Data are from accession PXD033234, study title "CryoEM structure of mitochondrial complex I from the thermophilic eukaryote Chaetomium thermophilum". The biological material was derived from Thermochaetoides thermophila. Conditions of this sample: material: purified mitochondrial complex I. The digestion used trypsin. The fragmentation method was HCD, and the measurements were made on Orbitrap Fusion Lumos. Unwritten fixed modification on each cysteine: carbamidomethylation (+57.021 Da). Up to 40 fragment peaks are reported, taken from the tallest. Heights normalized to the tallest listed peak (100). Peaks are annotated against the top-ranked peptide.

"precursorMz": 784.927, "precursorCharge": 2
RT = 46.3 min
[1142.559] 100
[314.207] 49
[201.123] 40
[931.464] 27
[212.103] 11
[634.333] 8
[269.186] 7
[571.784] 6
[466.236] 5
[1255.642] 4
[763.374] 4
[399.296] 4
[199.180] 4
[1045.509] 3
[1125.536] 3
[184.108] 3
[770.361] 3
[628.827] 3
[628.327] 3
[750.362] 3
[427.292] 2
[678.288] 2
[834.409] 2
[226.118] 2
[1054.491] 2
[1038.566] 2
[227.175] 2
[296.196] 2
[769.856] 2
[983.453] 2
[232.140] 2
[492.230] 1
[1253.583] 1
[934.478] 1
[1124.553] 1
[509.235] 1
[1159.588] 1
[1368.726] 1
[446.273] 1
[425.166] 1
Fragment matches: 184.11 = int(PN-CO) | 199.18 = int(LL-CO) | 201.12 = b2 | 212.10 = int(PN) | 227.18 = int(LL) | 232.14 = y2 | 296.20 = b3-H2O | 314.21 = b3 | 399.30 = a4 | 427.29 = b4 | 446.27 = y4 | 466.24 = y9^2 | 509.24 = int(PNPAE) | 571.78 = y11^2 | 628.33 = y12^2 | 628.83 = y12^2 iso1 | 634.33 = y6 | 763.37 = y7 | 834.41 = y8 | 931.46 = y9 | 1045.51 = y10 | 1124.55 = y11-H2O | 1125.54 = y11-NH3 | 1142.56 = y11 | 1255.64 = y12 | 1368.73 = y13
Best hit: SLLIPNPAEGMTLGR, high, 99%
Chemical formula: C68H117N19O21S
Share of listed intensity explained: 91%
Bond coverage: 10 of 14
Source protein: chitin synthase (CTHT_0030060, G0S3N8)
Residues: 453-467
Organism: Chaetomium thermophilum